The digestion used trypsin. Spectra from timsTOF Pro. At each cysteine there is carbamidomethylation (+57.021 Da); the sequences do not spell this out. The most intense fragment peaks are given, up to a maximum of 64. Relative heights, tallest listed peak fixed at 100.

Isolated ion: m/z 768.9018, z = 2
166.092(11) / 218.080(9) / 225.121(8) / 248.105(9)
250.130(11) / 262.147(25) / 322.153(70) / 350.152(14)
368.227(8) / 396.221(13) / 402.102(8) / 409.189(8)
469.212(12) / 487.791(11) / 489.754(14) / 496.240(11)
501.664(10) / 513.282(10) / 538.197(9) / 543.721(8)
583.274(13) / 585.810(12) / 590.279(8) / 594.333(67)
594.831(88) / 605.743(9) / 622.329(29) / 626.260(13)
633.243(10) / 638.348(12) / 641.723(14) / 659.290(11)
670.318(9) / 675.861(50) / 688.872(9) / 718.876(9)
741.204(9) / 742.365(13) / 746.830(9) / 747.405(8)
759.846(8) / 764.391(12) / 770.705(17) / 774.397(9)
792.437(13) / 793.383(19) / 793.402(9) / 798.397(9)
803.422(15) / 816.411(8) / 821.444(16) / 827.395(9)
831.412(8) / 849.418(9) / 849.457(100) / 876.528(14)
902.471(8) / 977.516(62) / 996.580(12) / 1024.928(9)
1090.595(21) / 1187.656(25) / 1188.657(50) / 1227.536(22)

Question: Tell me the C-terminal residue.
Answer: Arginine (R).

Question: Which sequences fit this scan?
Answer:
* WYPIQGGIGFGSVR | 99%

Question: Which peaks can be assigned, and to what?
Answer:
322.153  a2+
350.152  b2+
396.221  PIQG internal
585.810  y12-NH3++
594.333  y12++
594.831  y12++ iso1
622.329  y6+
675.861  y13++
792.437  y8+
849.457  y9+
977.516  y10+
1090.595  y11+
1187.656  y12+

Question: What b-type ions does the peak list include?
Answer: b2.

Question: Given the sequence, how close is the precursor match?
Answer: Theory gives m/z 768.9015; the error is then +0.4 ppm.